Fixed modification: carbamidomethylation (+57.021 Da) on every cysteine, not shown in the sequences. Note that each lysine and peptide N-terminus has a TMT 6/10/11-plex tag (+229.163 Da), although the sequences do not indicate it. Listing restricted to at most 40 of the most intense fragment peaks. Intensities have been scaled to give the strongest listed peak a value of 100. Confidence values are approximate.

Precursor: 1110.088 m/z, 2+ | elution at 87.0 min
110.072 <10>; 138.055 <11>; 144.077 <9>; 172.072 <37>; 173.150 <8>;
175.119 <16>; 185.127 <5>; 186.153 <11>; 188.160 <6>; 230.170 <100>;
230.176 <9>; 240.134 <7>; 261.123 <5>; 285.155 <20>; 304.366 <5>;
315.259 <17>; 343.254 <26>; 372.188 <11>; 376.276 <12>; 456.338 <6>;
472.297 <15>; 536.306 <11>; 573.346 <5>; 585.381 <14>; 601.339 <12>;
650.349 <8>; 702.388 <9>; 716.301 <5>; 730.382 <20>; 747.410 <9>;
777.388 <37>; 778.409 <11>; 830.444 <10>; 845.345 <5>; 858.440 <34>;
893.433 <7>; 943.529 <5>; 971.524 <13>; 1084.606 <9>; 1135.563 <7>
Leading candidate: LEEEQIILEDQNCK
Assignment confidence: 99%
Modified residues: only the fixed ones
Monoisotopic mass: 2218.1557 Da
Intensity explained: 57%
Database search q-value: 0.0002
Organism: Homo sapiens
Measured neutral mass: 2218.161 Da
Labelled peaks: 230.170 = tag ion; 315.259 = a1; 343.254 = b1; 376.276 = y1; 472.297 = b2; 536.306 = y2; 573.346 = a3; 601.339 = b3; 650.349 = y3; 702.388 = a4; 730.382 = b4; 778.409 = y4; 830.444 = a5; 858.440 = b5; 893.433 = y5; 943.529 = a6; 971.524 = b6; 1084.606 = b7; 1135.563 = y7

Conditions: The sample was obtained from Homo sapiens. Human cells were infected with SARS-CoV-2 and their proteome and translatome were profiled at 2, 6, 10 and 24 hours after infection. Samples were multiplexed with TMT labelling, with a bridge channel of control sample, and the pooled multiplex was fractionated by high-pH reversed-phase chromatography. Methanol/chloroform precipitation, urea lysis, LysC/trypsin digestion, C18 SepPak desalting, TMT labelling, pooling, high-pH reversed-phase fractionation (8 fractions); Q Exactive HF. Experimental condition: run type: fraction series; material: cells; fraction: 1. The enzyme used for digestion was trypsin. Instrument used: Q Exactive HF. Fragmentation used: HCD.